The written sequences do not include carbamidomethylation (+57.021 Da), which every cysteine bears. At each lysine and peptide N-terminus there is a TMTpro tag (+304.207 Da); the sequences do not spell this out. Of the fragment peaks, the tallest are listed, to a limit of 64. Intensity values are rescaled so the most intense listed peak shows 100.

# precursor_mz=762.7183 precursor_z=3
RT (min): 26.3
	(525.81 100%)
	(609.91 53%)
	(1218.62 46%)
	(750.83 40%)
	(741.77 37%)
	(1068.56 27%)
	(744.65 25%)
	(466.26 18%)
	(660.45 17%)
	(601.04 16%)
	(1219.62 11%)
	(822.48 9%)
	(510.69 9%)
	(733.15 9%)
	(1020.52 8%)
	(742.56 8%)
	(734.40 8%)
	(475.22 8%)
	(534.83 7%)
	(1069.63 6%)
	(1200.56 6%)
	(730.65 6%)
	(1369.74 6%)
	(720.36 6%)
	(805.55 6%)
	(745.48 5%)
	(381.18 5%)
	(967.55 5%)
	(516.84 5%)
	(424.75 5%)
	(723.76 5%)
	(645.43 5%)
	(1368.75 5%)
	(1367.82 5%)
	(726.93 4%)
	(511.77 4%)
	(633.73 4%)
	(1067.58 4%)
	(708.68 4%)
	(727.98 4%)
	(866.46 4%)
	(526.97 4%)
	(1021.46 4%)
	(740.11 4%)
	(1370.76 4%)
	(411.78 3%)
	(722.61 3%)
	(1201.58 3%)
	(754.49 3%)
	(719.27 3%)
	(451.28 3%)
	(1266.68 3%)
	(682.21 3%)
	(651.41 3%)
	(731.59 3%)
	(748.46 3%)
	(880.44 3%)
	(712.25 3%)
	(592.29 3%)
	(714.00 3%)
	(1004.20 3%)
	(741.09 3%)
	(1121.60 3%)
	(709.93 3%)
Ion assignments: 510.69 (y10²⁺) | 601.04 (y12-H2O²⁺) | 609.91 (y12²⁺) | 660.45 (y13²⁺ or b5-H2O) | 733.15 (b13²⁺) | 754.49 (y15²⁺) | 822.48 (y8) | 866.46 (b7) | 967.55 (b8) | 1020.52 (y10) | 1021.46 (y10 iso1) | 1068.56 (b9) | 1069.63 (b9 iso1) | 1121.60 (y11) | 1218.62 (y12) | 1219.62 (y12 iso1) | 1266.68 (b11)
Suggested sequence: GGASTTSTTPTPTPSSTSTSR (90%)
Mods: only the fixed ones | Theoretical neutral mass: 2285.1308 Da | Cleavages seen: 7 of 20 | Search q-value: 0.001 | Source protein: Nucleolar protein 4-like (NOL4L, Q96MY1) | Observed mass: 2285.133 Da | Order taken from the database: G1-T6, P12-T13, P14-R21

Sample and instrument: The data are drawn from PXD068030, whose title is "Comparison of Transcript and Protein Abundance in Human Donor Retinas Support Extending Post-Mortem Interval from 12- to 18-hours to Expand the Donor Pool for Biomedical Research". organism=Homo sapiens. Recorded for this sample: material: retina (macular punch inferior to fovea); mixed in multiplex: post-mortem interval 12 h and 18 h, 7 donors; fraction: high pH fraction 17% acetonitrile. Proteins were subjected to digestion with trypsin. Spectra from Orbitrap Eclipse, fragmentation method CID. Fragment m/z values are accurate only to about 0.5.